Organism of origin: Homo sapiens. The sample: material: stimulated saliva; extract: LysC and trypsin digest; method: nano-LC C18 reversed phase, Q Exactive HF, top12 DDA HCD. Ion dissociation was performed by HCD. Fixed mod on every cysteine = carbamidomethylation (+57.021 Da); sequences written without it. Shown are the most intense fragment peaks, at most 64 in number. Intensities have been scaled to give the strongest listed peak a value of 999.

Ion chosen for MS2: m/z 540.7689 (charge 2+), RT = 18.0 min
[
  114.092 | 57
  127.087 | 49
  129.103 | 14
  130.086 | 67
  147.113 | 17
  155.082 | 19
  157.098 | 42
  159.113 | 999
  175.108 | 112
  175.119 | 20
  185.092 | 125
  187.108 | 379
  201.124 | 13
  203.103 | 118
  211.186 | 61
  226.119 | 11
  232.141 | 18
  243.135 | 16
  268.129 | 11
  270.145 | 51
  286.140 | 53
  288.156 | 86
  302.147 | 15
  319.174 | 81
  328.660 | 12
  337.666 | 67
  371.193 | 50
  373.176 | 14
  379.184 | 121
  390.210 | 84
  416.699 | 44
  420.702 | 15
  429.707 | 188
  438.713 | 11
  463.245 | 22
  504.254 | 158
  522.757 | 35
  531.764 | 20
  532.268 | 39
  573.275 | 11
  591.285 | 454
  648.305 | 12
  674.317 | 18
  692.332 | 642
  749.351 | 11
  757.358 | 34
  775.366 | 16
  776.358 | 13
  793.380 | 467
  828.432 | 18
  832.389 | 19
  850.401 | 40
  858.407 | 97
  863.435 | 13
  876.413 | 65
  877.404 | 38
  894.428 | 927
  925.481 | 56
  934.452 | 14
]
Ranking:
1. SVTTTSNASGR	99%
Mods: none
Precursor error: +2.3 ppm
Matched intensity: 81%
Protein match: Keratin, type I cytoskeletal 13 (KRT13, P13646)
Protein positions: 440-450
Precursor neutral mass: 1079.523 Da
Stretches of unproven order: S1-V2
Assignments: 175.119 y1; 232.141 y2; 319.174 y3; 390.210 y4; 504.254 y5; 591.285 y6; 692.332 y7; 793.380 y8; 894.428 y9; 187.108 b2; 288.156 b3; 302.147 y3-NH3; 573.275 y6-H2O; 674.317 y7-H2O; 337.666 y7-H2O++; 775.366 y8-H2O; 776.358 y8-NH3; 876.413 y9-H2O; 877.404 y9-NH3; 438.713 y9-H2O++; 270.145 b3-H2O; 371.193 b4-H2O; 159.113 a2; 531.764 precursor-H2O++; 175.108 internal TT-CO; 185.092 internal TT-H2O; 201.124 internal VT; 203.103 internal TT